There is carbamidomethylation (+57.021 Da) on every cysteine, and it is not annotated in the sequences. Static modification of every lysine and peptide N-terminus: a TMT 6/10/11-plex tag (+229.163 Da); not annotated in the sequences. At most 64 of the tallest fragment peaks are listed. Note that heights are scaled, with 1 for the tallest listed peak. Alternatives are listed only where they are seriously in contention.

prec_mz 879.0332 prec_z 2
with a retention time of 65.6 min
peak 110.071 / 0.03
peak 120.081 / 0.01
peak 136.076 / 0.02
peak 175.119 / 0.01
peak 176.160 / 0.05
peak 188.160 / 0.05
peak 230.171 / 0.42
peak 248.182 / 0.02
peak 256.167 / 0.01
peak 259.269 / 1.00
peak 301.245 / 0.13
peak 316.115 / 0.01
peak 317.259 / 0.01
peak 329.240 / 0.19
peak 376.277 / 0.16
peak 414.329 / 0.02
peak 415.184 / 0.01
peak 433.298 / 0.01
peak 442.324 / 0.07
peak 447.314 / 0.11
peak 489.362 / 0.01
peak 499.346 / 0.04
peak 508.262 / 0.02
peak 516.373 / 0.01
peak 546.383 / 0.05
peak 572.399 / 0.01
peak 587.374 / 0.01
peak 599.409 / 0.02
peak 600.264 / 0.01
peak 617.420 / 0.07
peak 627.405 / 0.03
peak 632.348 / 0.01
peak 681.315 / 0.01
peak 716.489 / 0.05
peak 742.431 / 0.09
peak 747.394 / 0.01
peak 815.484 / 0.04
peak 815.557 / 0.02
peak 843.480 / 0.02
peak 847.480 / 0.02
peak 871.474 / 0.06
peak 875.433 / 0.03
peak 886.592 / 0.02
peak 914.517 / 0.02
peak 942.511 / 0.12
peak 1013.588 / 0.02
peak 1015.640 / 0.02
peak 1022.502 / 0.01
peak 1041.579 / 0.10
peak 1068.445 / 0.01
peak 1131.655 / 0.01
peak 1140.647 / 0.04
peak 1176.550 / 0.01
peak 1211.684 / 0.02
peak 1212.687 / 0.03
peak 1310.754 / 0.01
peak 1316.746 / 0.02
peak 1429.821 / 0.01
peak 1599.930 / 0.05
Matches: {"VIGQDEAVVAVAK": "high"}
Modifications: only the fixed ones
Share of listed intensity explained: 56%
Cleavages seen: 12 of 12
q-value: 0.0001
Organism: Bacillus subtilis
Observed mass: 1756.052 Da
Order not fixed by the main ion series: none
Fragment ions: whole tag = 230.171, a1 = 301.245, int. DEA = 316.115, b1 = 329.240, y1 = 376.277, a2 = 414.329, int. DEAV = 415.184, b2 = 442.324, y2 = 447.314, b3 = 499.346, y3 = 546.383, y4-H2O = 599.409, y4 = 617.420, b4 = 627.405, y5 = 716.489, b5 = 742.431, y6 = 815.557, a6 = 843.480, b6 = 871.474, y7 = 886.592, a7 = 914.517, b7 = 942.511, a8 = 1013.588, y8 = 1015.640, b8 = 1041.579, b9 = 1140.647, b10 = 1211.684, b10 M+1 = 1212.687, b11 = 1310.754

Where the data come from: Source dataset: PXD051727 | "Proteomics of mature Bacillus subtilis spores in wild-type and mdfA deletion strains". The sample comes from Bacillus subtilis PY79. The sample: strain: PY79; material: mature spores; extract: high pH reversed-phase peptide fraction; fraction: 3. Peptides were generated by digestion with trypsin. These spectra were measured on Orbitrap Fusion.